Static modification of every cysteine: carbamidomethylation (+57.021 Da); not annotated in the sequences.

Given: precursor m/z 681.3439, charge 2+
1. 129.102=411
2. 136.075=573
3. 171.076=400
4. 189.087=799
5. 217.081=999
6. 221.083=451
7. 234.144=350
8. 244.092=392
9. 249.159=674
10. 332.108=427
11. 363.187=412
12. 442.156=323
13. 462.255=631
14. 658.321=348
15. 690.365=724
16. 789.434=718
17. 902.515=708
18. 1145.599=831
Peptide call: SEDGALVEVVESK
How sure: confident
Mods: none | Elemental formula: C57H96N14O24 | Precursor error: +0.8 ppm | Stretches of unproven order: S1-E2, G4-A5, E8-V9, S12-K13
Identified fragments:
y1-H2O: 129.10
a2: 189.09
b2: 217.08
y2: 234.14
int DGA: 244.09
b3: 332.11
y3: 363.19
b5-H2O: 442.16
y4: 462.26
y6: 690.37
y7: 789.43
y8: 902.52
y11: 1145.60

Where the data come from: Conditions of this sample: material: biological traces on historical clothing; extract: SDS-PAGE single band, trypsin digest. Peptides were produced with trypsin as the protease. Run on Orbitrap Astral.